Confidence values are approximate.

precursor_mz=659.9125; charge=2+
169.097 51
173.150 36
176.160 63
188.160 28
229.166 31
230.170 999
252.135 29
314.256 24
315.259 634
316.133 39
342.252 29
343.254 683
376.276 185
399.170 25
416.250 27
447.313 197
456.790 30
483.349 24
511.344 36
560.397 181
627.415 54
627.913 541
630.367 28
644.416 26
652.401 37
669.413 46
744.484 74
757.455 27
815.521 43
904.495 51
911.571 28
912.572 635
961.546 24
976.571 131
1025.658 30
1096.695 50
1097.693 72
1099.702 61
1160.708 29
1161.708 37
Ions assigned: [(376.276, "y1 +K[TMT6plex]"), (447.313, "y2 +A"), (560.397, "y3 +I"), (976.571, "y7"), (343.254, "b1 +[TMT6plex]-I"), (511.344, "b3 +PA"), (644.416, "y4-NH3"), (744.484, "y5-CH4SO"), (815.521, "y6-CH4SO"), (912.572, "y7-CH4SO"), (315.259, "a1"), (483.349, "a3"), (627.913, "precursor-CH4SO 2+"), (316.133, "internal PAM[Oxidation]"), (230.170, "whole tag")]
Best candidate: [TMT6plex]-IPAM[Oxidation]TIAK[TMT6plex]
Estimated confidence: firm
Molecular formula: C54[13C]8H109N11[15N]2O15S
Explained intensity: 82%
Bonds covered: 5 of 7
Neutral mass: 1317.810 Da
Residues whose order the peaks leave open: P2-A3, M4-T5

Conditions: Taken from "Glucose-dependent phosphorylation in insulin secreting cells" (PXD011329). The sample material stems from Rattus norvegicus. Digestion protease: trypsin. Spectra from LTQ Orbitrap Elite.